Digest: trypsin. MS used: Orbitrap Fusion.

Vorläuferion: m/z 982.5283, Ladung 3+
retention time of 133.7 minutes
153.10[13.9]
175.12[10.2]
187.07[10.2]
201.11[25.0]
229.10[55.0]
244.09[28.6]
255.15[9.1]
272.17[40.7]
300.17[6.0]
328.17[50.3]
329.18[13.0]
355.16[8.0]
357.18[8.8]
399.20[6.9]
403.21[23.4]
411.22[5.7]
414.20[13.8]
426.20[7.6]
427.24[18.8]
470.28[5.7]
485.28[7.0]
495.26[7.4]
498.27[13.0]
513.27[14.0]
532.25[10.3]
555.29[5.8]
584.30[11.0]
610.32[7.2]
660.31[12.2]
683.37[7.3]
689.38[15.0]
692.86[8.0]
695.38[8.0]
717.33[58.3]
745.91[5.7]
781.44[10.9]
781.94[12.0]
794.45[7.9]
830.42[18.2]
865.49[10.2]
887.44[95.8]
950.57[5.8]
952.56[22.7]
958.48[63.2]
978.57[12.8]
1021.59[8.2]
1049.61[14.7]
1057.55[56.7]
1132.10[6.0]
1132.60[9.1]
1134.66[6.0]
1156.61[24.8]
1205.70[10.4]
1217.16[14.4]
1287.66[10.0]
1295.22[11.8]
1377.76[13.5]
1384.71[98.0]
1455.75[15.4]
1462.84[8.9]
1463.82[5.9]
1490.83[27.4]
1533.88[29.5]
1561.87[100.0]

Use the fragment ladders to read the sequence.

The uncharged mass of the precursor at m/z 982.5283 (3+) is 2944.563 Da.

y series from the C-terminal end, starting value H2O + H+ (19.018):
y1 175.12: +156.10 = R
y2 272.17: +97.05 = P
y3 403.21: +131.04 = M
y4 532.25: +129.04 = E
y5 660.31: +128.06 = Q
y6 717.33: +57.02 = G
y7 830.42: +113.09 = L/I
y8 887.44: +57.02 = G
y9 958.48: +71.04 = A
y10 1057.55: +99.07 = V
y11 1156.61: +99.06 = V
y12 1287.66: +131.05 = M
y13 1384.71: +97.05 = P
y14 1455.75: +71.04 = A
What remains between the final y ion and the whole peptide (MH+)? 1489.82 = a gap, left open

b ladder, starting at 1.007 for a proton, read from the N-terminus:
b ion 187.07: +186.06 = possibly W, or A + D, or E + G
b ion 244.09: +57.02 = G
b ion 357.18: +113.09 = L/I
b ion 414.20: +57.02 = G
b ion 513.27: +99.07 = V
b ion 584.30: +71.03 = A
b ion 683.37: +99.07 = V
b ion 952.56: +269.19 = possibly L/I + R
b ion 1049.61: +97.05 = P
b ion 1377.76: +328.15 = a gap, left open
b ion 1490.83: +113.07 = L/I
b ion 1561.87: +71.04 = A

Sequence with mass gaps: [186.06 Da]GLGVAV[269.19 Da]P[328.15 Da]LAPMVVAGLGQEMPR. Read L as L or I.

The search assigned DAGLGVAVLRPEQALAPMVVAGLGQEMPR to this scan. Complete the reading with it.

- DA: calculated 186.064, observed 186.06
- LR: calculated 269.185, observed 269.19
- EQA: calculated 328.138, observed 328.15
The whole peptide comes to 2944.563 Da, against 2944.563 measured.

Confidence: firm
Explained peaks: 175.12 [y1] | 187.07 [b2] | 201.11 [int. PM-28] | 229.10 [int. PM] | 244.09 [b3] | 255.15 [y2-17] | 272.17 [y2] | 328.17 [int. PMV] | 355.16 [int. PEQ] | 357.18 [b4] | 403.21 [y3] | 414.20 [b5] | 426.20 [int. PEQA] | 427.24 [int. PMVV] | 495.26 [b6-18] | 498.27 [int. PMVVA] | 513.27 [b6] | 532.25 [y4] | 555.29 [int. PMVVAG] | 584.30 [b7] | 610.32 [int. PEQALA] | 660.31 [y5] | 683.37 [b8] | 689.38 [b14(2+)] | 692.86 [y13(2+)] | 717.33 [y6] | 745.91 [b15(2+)] | 781.44 [b16(2+)] | 781.94 [b16(2+) M+1] | 830.42 [y7] | 887.44 [y8] | 952.56 [b10] | 958.48 [y9] | 1049.61 [b11] | 1057.55 [y10] | 1132.10 [y21(2+)] | 1132.60 [y21(2+) M+1] | 1156.61 [y11] | 1217.16 [y23(2+)] | 1287.66 [y12] | 1377.76 [b14] | 1384.71 [y13] | 1455.75 [y14] | 1462.84 [a15] | 1490.83 [b15] | 1533.88 [a16] | 1561.87 [b16]